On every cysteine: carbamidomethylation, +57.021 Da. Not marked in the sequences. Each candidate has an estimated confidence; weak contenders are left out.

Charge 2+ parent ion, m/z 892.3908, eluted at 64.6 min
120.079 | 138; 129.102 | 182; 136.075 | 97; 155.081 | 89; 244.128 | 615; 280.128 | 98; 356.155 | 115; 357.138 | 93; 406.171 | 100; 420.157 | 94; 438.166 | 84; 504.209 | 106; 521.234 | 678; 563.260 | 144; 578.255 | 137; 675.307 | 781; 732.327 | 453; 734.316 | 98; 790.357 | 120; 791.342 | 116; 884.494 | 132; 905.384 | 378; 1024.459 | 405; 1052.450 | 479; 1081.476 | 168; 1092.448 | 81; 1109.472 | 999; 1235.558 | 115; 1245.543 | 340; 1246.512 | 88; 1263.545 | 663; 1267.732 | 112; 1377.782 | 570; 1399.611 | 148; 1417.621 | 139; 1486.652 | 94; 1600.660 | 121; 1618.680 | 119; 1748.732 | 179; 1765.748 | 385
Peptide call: FGDSRGGGGNFGPGPGSNF 0.99
Molecular formula: C77H106N24O26
Calculated monoisotopic mass: 1782.7710 Da
Precursor mass error: -2.2 ppm
Explained intensity: 72%
Backbone bonds with an ion: 11 of 18
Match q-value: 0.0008
Protein match: Heterogeneous nuclear ribonucleoproteins A2/B1 (Hnrnpa2b1, O88569)
Organism: Mus musculus
Precursor neutral mass: 1782.767 Da
Ion assignments: {"b12": 1109.47, "y7": 675.31, "y5": 521.23, "b14": 1263.55, "b11": 1052.45, "y8": 732.33, "a11": 1024.46, "b10": 905.38, "b14-H2O": 1245.54, "a12": 1081.48, "b16-H2O": 1399.61, "b5": 563.26, "b16": 1417.62, "F immonium": 120.08, "y6": 578.26, "b18": 1618.68, "b9": 791.34, "a14": 1235.56, "int(PGSN)": 356.16, "y5-NH3": 504.21, "y4-H2O": 406.17, "y2": 280.13, "b8": 734.32, "b17-H2O": 1486.65, "int(GP)": 155.08, "b14-NH3": 1246.51, "b12-NH3": 1092.45}

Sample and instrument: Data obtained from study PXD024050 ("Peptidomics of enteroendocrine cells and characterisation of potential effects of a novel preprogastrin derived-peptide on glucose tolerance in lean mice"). organism=Mus musculus. Digestion enzyme: none used. The data come from Q Exactive.